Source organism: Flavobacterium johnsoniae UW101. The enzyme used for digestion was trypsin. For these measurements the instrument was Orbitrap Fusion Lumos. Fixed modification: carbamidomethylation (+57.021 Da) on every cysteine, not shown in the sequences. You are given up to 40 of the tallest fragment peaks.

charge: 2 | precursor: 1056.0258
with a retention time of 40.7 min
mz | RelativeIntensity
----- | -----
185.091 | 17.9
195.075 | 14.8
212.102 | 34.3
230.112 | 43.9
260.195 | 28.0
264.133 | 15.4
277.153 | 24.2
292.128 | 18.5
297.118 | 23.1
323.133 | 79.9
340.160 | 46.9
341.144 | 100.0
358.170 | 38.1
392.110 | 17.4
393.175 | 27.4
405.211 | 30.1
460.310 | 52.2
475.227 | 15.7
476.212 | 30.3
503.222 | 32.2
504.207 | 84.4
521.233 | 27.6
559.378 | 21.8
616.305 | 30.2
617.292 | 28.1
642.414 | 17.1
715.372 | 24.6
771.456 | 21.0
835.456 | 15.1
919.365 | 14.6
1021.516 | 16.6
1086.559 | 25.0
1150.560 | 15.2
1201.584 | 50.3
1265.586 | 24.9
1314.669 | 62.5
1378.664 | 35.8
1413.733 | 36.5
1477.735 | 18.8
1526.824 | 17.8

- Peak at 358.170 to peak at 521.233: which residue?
  Difference 163.063, in line with tyrosine (Y) (residue mass 163.063).

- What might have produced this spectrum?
  QTQYLVLDEADEM[Oxidation]VSILK (confidence 0.99)

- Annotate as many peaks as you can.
  b3-NH3 at 341.14, b4-NH3 at 504.21, y12-CH4SO at 1314.67, y4 at 460.31, y11-CH4SO at 1201.58, b3-H2O at 340.16, b2 at 230.11, b3 at 358.17, y13-CH4SO at 1413.73, y12 at 1378.66, b2-H2O at 212.10, b4-H2O at 503.22, b5-H2O at 616.31, int. QYL at 405.21, b5-NH3 at 617.29, y2 at 260.20, b4 at 521.23, int. TQY at 393.18, y10-CH4SO at 1086.56, y11 at 1265.59, b6-H2O at 715.37, int. YL at 277.15, y5 at 559.38, y7-CH4SO at 771.46, y13 at 1477.74, int. QY at 292.13, y14-CH4SO at 1526.82, int. DEM[Oxidation] at 392.11, y6-CH4SO at 642.41, y9 at 1021.52, int. QY-CO at 264.13, y10 at 1150.56, y7 at 835.46

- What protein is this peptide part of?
  DEAD/DEAH box helicase domain protein (Fjoh_2850, A5FFZ1), residues 147 to 164.

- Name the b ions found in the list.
  b2, b3 and b4.

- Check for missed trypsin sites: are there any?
  None were missed.

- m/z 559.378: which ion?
  Peak m/z 559.378 -> y5: the last 5 residues (VSILK), charge 1+.